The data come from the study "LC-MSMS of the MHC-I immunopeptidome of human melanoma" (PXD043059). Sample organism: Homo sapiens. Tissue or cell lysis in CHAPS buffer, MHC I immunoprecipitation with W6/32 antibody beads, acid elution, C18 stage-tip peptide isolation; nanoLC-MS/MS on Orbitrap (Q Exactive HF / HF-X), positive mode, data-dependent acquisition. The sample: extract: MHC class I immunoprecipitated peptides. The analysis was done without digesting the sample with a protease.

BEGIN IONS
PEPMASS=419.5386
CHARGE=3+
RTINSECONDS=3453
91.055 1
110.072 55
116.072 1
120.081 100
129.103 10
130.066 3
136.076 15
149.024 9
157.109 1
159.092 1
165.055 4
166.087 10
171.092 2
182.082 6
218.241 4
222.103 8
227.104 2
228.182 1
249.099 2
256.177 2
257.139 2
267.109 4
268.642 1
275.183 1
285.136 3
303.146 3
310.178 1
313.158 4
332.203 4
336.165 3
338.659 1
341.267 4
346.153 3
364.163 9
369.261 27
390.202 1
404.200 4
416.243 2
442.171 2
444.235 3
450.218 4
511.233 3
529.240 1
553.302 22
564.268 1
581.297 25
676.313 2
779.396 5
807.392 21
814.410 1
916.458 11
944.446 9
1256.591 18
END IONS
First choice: RTWHPEHFF (99%)
Elemental formula: C61H77N17O13 | Explained intensity: 69% | Bonds covered: 5 of 8 | Protein's organism: Homo sapiens | Neutral mass: 1255.594 Da | Residues whose order the peaks leave open: R1-W3, P5-E6
Peak labels: 110.072 imm H, 120.081 imm F, 159.092 imm W, 166.087 y_1, 227.104 int PE, 249.099 int EH-H2O, 257.139 int HF-CO, 267.109 int EH, 285.136 int HF, 313.158 y_2, 338.659 y_5++, 346.153 int HPE-H2O, 364.163 int HPE, 404.200 b_6++, 416.243 a_3, 444.235 b_3, 450.218 y_3, 511.233 int PEHF, 553.302 a_4, 564.268 b_4-NH3, 581.297 b_4, 676.313 y_5, 779.396 a_6, 807.392 b_6, 916.458 a_7, 944.446 b_7